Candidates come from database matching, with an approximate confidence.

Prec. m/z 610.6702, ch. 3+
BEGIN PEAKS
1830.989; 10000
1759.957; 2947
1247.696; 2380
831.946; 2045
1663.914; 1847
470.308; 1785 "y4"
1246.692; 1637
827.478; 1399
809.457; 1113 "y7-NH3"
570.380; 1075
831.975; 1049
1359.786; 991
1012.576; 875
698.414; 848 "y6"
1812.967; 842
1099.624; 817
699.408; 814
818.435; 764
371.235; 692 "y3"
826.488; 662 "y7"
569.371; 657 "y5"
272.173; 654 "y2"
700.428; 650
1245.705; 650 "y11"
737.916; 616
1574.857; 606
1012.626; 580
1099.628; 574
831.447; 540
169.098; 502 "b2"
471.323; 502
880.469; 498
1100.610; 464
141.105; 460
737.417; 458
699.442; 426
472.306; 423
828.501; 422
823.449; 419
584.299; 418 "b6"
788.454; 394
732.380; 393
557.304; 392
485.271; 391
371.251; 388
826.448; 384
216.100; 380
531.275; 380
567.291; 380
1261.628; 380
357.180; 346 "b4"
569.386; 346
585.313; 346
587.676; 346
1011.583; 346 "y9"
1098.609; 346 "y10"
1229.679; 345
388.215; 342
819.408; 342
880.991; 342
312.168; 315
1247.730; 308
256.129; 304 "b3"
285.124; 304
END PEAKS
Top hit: APSTNIFSGKQEVVVPR with an M+1 precursor
Confidence: 0.90
Mods: none
Backbone bonds with an ion: 12 of 16
Observed mass: 1828.989 Da (M+1 peak)

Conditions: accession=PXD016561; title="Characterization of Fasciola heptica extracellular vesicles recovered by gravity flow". The sample originates from Fasciola hepatica. Recorded for this sample: material: extracellular vesicles from excretory-secretory products; time: adult stage, 5 h culture; extract: gravity flow dialysis isolation. The peptides result from digestion with trypsin.